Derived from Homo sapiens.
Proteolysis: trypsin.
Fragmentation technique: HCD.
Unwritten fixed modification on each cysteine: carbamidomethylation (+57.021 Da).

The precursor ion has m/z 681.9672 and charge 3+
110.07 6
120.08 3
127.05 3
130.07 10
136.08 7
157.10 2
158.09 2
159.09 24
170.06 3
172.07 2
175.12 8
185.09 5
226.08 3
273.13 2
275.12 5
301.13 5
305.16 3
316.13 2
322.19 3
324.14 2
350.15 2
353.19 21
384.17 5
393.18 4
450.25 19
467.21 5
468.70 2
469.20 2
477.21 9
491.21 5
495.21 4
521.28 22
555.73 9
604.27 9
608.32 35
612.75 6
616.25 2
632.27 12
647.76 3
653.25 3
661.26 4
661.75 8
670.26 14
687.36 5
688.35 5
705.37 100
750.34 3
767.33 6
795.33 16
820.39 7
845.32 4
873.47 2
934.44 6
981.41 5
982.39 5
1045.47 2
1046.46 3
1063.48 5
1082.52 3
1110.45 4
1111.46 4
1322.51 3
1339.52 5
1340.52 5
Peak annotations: [(110.07, "immonium H"), (120.08, "immonium F"), (136.08, "immonium Y"), (157.10, "internal-PS-28"), (158.09, "y1-17"), (159.09, "immonium W"), (172.07, "b2"), (175.12, "y1"), (185.09, "internal-PS"), (273.13, "internal-NW-28"), (275.12, "internal-HH"), (301.13, "internal-NW"), (305.16, "y2-17"), (316.13, "internal-WE"), (322.19, "y2"), (324.14, "internal-WH"), (350.15, "internal-YW"), (353.19, "y7(2+)"), (450.25, "y4"), (467.21, "a4"), (491.21, "b7(2+)"), (495.21, "b4"), (521.28, "y5"), (555.73, "b8(2+)"), (604.27, "a5"), (608.32, "y6"), (612.75, "b9(2+)"), (616.25, "internal-HYWE"), (632.27, "b5"), (661.26, "b10-18(2+)"), (661.75, "b10-17(2+)"), (670.26, "b10(2+)"), (687.36, "y7-18"), (705.37, "y7"), (767.33, "a6"), (795.33, "b6"), (820.39, "y8"), (934.44, "y9"), (981.41, "b7"), (1045.47, "y10-18"), (1063.48, "y10"), (1110.45, "b8"), (1339.52, "b10"), (1340.52, "b10 M+1")]
Leading candidate: GNWHHYWENN[Deamidated]PSAGAFR
Certainty: 99%
Modified residues: deamidation on N10 | Precursor error: +1.3 ppm | Share of listed intensity explained: 85% | Protein match: CMP-N-acetylneuraminate-beta-galactosamide-alpha-2,3-sialyltransferase 1 (ST3GAL1, Q11201) | Species: Homo sapiens | Order not fixed by the main ion series: G1-N2, W3-H4, G14-A15